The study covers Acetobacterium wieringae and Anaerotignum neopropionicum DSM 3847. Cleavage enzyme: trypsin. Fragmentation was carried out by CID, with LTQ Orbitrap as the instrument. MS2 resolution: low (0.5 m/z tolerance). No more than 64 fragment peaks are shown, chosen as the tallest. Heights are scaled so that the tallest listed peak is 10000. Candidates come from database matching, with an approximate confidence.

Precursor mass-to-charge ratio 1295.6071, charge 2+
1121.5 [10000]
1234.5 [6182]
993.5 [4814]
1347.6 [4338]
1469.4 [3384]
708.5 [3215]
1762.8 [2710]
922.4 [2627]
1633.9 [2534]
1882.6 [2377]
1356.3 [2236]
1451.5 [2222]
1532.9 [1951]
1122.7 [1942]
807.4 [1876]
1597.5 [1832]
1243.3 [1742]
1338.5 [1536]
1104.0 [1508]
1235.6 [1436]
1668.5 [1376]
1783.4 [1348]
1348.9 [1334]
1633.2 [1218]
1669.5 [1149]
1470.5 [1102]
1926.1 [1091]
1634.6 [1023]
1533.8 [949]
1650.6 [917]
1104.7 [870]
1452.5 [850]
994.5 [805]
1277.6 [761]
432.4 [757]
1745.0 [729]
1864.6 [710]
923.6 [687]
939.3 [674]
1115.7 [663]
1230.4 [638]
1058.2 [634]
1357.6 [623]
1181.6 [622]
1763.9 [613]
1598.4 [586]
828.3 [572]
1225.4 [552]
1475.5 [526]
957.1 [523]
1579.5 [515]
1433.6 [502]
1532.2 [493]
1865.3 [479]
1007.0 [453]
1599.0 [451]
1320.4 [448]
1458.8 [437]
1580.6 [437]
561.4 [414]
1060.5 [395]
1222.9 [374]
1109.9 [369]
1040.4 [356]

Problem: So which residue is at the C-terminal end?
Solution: Residue: arginine (R).

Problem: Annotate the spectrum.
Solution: y4 (432.4), y5 (561.4), y6 (708.5), y7 (807.4), b7 (828.3), y8 (922.4), b8-H2O (939.3), b8 (957.1), y9 (993.5), y9 M+1 (994.5), y18++ (1007.0), b9-H2O (1040.4), b9 (1058.2), y10 (1121.5), y10 M+1 (1122.7), y21++ (1181.6), b11-H2O (1225.4), y11 (1234.5), y11 M+1 (1235.6), b11 (1243.3), b12-H2O (1338.5), y12 (1347.6), b13-H2O (1451.5), b13-H2O M+1 (1452.5), y13-NH3 (1458.8), b13 (1469.4), b13 M+1 (1470.5), y14 (1532.9), y14 M+1 (1533.8), b14-H2O (1579.5), b14 (1597.5), b14 M+1 (1598.4), y15 (1633.9), b15-H2O (1650.6), b15 (1668.5), b15 M+1 (1669.5), y16-H2O (1745.0), y16 (1762.8), y16 M+1 (1763.9), b17-H2O (1864.6), b17 (1882.6), y17 (1926.1)

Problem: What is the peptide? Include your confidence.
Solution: LDDYASYETGQLIQADVFEAGER 0.99

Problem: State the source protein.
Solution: Large ribosomal subunit protein uL3 (rplC, A0A1F2PKG9, Acetobacterium wieringae), residues 85 to 107.

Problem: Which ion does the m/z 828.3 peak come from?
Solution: Peak m/z 828.3 -> b7: the first 7 residues (LDDYASY), charge 1+.

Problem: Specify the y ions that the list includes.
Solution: y4, y5, y6, y7, y8, y9, y10, y11, y12, y14, y15, y16, y17, y18 and y21.

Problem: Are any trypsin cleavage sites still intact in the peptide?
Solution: Missed sites: 0.